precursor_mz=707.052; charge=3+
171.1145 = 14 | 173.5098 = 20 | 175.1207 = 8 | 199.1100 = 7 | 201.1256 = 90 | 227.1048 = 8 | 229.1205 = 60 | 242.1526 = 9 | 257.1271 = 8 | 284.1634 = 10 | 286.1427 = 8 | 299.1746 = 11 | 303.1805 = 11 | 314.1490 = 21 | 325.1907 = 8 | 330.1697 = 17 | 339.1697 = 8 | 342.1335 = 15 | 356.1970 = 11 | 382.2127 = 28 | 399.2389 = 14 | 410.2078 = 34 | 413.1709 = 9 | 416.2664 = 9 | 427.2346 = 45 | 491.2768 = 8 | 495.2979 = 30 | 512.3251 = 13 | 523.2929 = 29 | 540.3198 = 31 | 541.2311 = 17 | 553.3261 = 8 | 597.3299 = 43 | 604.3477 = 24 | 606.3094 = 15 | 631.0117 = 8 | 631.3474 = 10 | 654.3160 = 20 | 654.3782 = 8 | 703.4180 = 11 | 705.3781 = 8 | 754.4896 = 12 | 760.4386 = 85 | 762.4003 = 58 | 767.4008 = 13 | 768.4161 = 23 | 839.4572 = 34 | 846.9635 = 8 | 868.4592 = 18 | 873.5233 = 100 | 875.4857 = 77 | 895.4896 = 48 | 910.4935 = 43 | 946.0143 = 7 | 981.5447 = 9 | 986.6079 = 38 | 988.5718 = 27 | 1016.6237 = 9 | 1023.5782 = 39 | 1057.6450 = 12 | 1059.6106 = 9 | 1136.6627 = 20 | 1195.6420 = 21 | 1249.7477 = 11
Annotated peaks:
175.12 → y1
303.18 → y3
416.27 → y4
553.33 → y5
654.38 → y6
768.42 → y7
839.46 → y8
910.49 → y9
1023.58 → y10
1136.66 → y11
1249.75 → y12
846.96 → y16^2
895.49 → y17^2
597.33 → y17^3
946.01 → y18^2
631.01 → y18^3
229.12 → b2
330.17 → b3
399.24 → y4-NH3
201.13 → a2
242.15 → internal-LGA
257.13 → internal-AAN
342.13 → internal-PED
413.17 → internal-PEDA
541.23 → internal-PEDAQ
654.32 → internal-PEDAQL
631.35 → y18^3 M+1
Possible sequences:
  DLTPEDAQLLLAANTHLGAR (99%)
Formula: C91H151N27O31
Calculated monoisotopic mass: 2118.1069 Da
Bonds covered: 14 of 19
Neutral mass: 2118.134 Da
Termini: one end was not made by the enzyme
Residues whose order the peaks leave open: D1-L2, E5-Q8, G18-A19

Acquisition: The sample derives from Saccharomyces cerevisiae. Cleavage enzyme: trypsin. Fragmentation method: HCD.